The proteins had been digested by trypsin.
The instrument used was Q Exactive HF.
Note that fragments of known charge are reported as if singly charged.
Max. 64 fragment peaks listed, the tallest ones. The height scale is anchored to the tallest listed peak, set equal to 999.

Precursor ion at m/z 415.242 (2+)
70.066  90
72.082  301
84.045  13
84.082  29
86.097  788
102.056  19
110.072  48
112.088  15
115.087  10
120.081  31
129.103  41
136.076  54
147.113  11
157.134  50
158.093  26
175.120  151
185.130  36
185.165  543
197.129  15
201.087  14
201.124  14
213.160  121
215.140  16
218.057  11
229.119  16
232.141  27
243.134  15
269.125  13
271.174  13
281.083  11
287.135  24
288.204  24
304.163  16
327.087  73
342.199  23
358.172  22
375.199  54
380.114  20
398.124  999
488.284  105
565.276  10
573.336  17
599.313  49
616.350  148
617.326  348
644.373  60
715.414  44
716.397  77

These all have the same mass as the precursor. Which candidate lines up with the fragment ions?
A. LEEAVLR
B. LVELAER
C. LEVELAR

Answer B: LVELAER.

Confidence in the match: very strong
Interpreted peaks:
175.120: y(1)
304.163: y(2)
375.199: y(3)
488.284: y(4)
617.326: y(5)
716.397: y(6)
213.160: b(2)
342.199: b(3)
158.093: y(1)-NH3
287.135: y(2)-NH3
358.172: y(3)-NH3
599.313: y(5)-H2O
185.165: a(2)
157.134: LA-CO internal
185.130: LA internal
201.087: AE internal
201.124: VE-CO internal
215.140: EL-CO internal
229.119: VE internal
243.134: EL internal
72.082: Imm-V
84.045: Imm-E-H2O
86.097: Imm-L/I
102.056: Imm-E
112.088: Imm-R-NH3